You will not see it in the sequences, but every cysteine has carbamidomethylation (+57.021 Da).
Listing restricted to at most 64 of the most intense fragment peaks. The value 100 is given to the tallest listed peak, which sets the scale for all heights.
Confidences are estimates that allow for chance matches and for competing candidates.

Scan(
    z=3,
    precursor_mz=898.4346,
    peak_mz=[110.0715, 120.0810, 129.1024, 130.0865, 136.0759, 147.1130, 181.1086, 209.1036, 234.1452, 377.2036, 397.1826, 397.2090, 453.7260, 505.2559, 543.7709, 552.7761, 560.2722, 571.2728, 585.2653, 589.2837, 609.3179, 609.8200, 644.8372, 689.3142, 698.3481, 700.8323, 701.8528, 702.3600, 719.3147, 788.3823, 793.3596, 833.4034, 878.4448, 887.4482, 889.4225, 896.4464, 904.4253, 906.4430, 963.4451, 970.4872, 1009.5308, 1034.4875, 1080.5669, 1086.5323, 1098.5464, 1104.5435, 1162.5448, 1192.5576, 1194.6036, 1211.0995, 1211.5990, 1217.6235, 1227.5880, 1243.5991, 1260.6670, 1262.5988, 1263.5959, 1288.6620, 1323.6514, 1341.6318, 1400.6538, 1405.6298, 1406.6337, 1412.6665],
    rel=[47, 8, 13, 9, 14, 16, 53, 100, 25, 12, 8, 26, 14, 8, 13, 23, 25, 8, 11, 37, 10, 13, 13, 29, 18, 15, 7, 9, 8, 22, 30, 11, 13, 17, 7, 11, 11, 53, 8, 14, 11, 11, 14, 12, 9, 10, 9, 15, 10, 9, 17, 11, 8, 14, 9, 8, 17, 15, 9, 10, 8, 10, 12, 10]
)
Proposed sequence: HAPSRDEIPTLANEQM(ox)VVEYYSK - 0.99
Molecular formula: C117H181N31O40S
Theoretical neutral mass: 2692.2803 Da
Precursor mass error: +0.6 ppm
Cleavages seen: 16 of 22
Neutral mass: 2692.282 Da
What each peak is: 147.1130: y1 +K; 234.1452: y2 +S; 397.2090: y3 +Y; 560.2722: y4 +Y; 689.3142: y5 +E; 788.3823: y6 +V; 887.4482: y7 +V; 1034.4875: y8 +M(ox); 1162.5448: y9 +Q; 1405.6298: y11 +NE; 209.1036: b2 +HA; 793.3596: b7; 397.1826: b7++; 906.4430: b8 +I; 453.7260: b8++; 1104.5435: b10 +PT; 552.7761: b10++; 1217.6235: b11 +L; 609.3179: b11++; 1288.6620: b12 +A; 644.8372: b12++; 701.8528: b13++ +N; 129.1024: y1-H2O; 130.0865: y1-NH3; 970.4872: y8-CH4SO; 1098.5464: y9-CH4SO; 1227.5880: y10-CH4SO; 1341.6318: y11-CH4SO; 1412.6665: y12-CH4SO; 889.4225: b8-NH3; 1086.5323: b10-H2O; 543.7709: b10-H2O++; 181.1086: a2; 878.4448: a8; 1260.6670: a12; 585.2653: internal-PSRDE; 698.3481: internal-PSRDEI; 110.0715: imm(H); 136.0759: imm(Y); 609.8200: b11++ isotope; 702.3600: b13++ isotope; 1406.6337: y11 isotope

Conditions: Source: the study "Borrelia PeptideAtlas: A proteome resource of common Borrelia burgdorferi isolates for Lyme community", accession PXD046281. The sample analysed here came from Borreliella burgdorferi. Conditions of this sample: run type: fraction series; strain: B31-5A4; extract: total proteome, high pH reversed-phase fractionation; fraction: fraction 1.